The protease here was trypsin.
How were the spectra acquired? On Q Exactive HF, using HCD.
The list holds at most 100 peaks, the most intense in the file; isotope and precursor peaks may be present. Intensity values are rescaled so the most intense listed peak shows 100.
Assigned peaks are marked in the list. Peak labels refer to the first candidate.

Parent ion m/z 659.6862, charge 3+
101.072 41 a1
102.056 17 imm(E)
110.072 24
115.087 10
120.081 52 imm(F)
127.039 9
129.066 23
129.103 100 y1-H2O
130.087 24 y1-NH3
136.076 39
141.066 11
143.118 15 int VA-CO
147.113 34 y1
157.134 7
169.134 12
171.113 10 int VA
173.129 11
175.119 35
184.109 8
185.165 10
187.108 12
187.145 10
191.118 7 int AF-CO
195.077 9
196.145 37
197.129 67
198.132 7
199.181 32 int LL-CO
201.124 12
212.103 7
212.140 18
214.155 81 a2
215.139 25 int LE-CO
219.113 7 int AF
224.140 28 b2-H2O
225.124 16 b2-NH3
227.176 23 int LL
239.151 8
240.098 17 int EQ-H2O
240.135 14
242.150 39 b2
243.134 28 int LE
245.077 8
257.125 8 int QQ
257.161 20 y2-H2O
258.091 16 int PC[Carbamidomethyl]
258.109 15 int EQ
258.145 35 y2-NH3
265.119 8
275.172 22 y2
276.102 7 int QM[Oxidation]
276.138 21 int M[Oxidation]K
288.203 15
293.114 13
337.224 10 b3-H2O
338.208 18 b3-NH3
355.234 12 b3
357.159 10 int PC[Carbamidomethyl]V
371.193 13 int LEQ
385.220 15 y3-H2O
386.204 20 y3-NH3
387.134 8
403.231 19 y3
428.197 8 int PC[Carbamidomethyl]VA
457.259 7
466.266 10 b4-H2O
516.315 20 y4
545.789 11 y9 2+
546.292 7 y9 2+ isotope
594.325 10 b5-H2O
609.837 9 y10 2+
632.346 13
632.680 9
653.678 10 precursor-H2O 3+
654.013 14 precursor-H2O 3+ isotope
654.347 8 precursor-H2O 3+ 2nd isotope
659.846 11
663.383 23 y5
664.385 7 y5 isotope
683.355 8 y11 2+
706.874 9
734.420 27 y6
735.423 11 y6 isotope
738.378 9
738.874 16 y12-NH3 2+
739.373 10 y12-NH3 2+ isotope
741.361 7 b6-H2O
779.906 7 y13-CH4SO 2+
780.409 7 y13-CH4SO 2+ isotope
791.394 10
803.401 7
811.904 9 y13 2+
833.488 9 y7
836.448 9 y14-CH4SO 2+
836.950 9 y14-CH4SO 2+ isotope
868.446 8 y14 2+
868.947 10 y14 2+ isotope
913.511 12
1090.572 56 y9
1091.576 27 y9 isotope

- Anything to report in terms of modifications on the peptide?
  Yes. What should be reported: oxidation on M6 and carbamidomethylation on C9.

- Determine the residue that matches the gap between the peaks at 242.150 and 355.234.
  The gap comes to 113.084. The residue that fits is leucine or isoleucine (L/I), residue mass 113.084.

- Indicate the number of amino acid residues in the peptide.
  Its length is 16 residues.

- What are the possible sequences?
  QLLEQM[Oxidation]KPC[Carbamidomethyl]VAFLQQK (99%)

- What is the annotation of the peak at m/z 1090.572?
  The peak at m/z 1090.572 is assigned to y9, which represents the last 9 residues (PCVAFLQQK), charge 1+.

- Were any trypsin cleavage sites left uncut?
  None were missed.